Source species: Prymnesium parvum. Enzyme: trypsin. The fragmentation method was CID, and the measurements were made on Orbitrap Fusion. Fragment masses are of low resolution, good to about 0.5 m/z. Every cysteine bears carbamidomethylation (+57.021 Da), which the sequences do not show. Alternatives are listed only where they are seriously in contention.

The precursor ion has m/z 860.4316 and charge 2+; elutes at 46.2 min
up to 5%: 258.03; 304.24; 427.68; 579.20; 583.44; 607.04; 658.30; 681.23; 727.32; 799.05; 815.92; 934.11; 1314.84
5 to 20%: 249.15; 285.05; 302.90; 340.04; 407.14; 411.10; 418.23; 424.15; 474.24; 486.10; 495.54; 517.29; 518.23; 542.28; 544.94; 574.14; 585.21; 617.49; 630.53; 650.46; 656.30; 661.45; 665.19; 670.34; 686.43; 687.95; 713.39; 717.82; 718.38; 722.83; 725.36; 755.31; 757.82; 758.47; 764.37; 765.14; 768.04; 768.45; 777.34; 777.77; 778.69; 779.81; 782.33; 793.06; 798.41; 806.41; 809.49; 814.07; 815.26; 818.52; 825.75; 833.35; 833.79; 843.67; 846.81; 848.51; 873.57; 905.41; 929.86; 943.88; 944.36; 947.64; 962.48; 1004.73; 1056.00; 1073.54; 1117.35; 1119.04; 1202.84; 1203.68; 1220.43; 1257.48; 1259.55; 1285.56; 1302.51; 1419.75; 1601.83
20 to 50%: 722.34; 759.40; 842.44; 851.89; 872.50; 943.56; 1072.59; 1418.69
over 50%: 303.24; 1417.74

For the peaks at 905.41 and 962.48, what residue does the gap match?
Subtraction gives 57.07, which matches the residue mass of glycine (G) (57.02).

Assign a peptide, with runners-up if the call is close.
YLEGGKEAGGQLVDQR
Confidence in the match: 99%

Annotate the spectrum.
303.24: y2 +QR, 418.23: y3 +D, 517.29: y4 +V, 758.47: y6 +QL, 872.50: y8 +GG, 943.56: y9 +A, 1072.59: y10 +E, 1314.84: y13 +GGK, 722.34: y14 2+ +E, 777.34: b7, 848.51: b8 +A, 905.41: b9 +G, 962.48: b10 +G, 1203.68: b12 +QL, 1417.74: b14 +VD, 798.41: y7-NH3, 759.40: b7-H2O, 249.15: a2, 873.57: y8 isotope, 1418.69: b14 isotope

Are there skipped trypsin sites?
The peptide has 1, after K6.